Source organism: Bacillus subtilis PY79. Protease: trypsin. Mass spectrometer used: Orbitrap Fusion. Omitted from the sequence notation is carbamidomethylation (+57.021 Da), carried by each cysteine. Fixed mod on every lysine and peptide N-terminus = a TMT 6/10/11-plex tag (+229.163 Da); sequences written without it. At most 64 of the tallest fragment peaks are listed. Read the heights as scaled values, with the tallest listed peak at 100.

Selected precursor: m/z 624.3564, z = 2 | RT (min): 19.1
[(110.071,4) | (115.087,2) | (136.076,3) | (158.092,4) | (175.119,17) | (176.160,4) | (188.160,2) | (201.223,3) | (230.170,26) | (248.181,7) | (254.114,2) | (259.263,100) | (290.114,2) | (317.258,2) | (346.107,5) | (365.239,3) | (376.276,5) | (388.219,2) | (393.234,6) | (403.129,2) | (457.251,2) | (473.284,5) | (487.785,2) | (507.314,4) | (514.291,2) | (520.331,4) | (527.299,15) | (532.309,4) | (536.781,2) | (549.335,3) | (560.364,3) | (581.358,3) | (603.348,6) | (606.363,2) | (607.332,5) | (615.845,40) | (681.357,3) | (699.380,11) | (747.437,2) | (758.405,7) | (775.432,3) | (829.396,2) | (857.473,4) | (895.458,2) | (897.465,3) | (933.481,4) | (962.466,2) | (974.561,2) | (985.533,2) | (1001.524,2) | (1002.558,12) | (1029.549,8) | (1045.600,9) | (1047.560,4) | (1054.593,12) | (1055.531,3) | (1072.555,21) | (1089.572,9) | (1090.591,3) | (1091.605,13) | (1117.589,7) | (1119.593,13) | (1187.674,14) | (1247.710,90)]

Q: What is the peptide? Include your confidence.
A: YRPEVQAR
Match confidence: very strong

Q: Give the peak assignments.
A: 175.119: y1+; 473.284: y4+; 699.380: y6+; 393.234: b1+; 549.335: b2+; 775.432: b4+; 388.219: b4++; 1002.558: b6+; 158.092: y1-NH3+; 532.309: b2-NH3+; 758.405: b4-NH3+; 857.473: b5-NH3+; 985.533: b6-NH3+; 365.239: a1+; 747.437: a4+; 974.561: a6+; 615.845: parent-NH3++; 1247.710: parent+; 136.076: imm Y; 230.170: intact tag

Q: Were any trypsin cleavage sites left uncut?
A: None were missed.

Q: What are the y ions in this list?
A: y1, y4 and y6.

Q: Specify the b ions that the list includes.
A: b1, b2, b4 and b6.